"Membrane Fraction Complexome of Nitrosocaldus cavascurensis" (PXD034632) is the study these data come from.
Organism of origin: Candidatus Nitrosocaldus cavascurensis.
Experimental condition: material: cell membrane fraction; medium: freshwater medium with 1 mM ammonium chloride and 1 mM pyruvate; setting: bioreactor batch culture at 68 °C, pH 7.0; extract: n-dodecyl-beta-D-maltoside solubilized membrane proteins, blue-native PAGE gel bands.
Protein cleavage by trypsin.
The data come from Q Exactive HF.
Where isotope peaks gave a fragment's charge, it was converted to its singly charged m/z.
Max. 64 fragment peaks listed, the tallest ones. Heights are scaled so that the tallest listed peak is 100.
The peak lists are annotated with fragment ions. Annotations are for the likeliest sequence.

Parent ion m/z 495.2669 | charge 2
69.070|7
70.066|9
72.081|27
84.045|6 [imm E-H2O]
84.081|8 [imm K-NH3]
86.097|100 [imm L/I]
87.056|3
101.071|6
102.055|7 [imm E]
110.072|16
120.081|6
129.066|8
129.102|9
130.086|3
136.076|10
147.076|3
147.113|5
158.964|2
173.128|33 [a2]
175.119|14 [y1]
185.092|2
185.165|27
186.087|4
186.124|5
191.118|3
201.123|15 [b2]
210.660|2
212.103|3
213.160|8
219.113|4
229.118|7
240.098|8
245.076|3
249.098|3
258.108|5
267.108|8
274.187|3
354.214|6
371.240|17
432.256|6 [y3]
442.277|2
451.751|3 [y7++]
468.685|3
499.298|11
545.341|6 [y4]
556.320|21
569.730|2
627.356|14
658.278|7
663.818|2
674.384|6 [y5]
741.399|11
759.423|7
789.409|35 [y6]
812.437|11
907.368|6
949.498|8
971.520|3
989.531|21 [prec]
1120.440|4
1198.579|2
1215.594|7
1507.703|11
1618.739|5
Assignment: SLDEIKER
Estimated confidence: 0.99
Monoisotopic mass: 988.5189 Da
Bond coverage: 6 of 7
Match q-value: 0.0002
Species: Candidatus Nitrosocaldus
Observed mass: 988.519 Da
Residues whose order the peaks leave open: K6-E7